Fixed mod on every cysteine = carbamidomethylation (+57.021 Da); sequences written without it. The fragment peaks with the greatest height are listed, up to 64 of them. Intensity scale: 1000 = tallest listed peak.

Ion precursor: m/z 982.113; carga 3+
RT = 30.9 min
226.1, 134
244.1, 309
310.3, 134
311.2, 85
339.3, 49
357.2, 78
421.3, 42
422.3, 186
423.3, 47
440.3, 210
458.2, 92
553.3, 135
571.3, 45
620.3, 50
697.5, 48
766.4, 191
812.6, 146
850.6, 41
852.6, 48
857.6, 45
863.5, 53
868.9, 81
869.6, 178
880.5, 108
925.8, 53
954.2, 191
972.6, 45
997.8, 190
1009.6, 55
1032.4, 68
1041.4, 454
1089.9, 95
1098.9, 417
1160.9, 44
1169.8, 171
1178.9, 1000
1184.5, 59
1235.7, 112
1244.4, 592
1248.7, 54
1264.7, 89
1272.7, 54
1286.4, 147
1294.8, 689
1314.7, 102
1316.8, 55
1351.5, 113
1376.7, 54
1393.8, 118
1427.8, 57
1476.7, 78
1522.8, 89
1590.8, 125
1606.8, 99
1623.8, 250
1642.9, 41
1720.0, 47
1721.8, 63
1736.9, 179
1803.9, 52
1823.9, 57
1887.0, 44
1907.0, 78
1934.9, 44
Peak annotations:
310.3  y2
553.3  y4
766.4  y7
880.5  y8
1009.6  y9
1264.7  y11
1393.8  y12
697.5  y12++
1522.8  y13
1623.8  y14
812.6  y14++
1736.9  y15
868.9  y15++
925.8  y16++
1907.0  y17
954.2  y17++
997.8  y18++
1041.4  y19++
1098.9  y20++
1178.9  y21++
1244.4  y22++
1294.8  y23++
1351.5  y24++
244.1  b2
357.2  b3
458.2  b4
421.3  y3-H2O
422.3  y3-NH3
1376.7  y12-NH3
1606.8  y14-NH3
1720.0  y15-NH3
1169.8  y21-H2O++
226.1  b2-H2O
339.3  b3-H2O
440.3  b4-H2O
571.3  b5-H2O
1089.9  b19++ or y20-H2O++
423.3  y3-NH3 M+1
Likeliest peptide: ENITMCDSSGIITEERVENGGVNEYK
Certainty: very strong
Modifications: only the fixed ones; Chemical formula: C120H194N34O48S2; Theoretical neutral mass: 2943.3226 Da; Share of listed intensity explained: 80%; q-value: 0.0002; Order not fixed by the main ion series: E1-N2, R16-V17, G20-V22, N23-E24, Y25-K26

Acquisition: Conditions of this sample: run type: fraction series; organism: Candidatus Nanohaloarchaeum antarcticus with Halorubrum lacusprofundi (enrichment co-culture); material: cells (whole cell protein extract); extract: SDS-PAGE gel slice, in-gel trypsin digest; fraction: gel slice 95-175 kDa. Protease used: trypsin. The mass spectrometer was Orbitrap Fusion Lumos. Fragment tolerance: 0.5 m/z.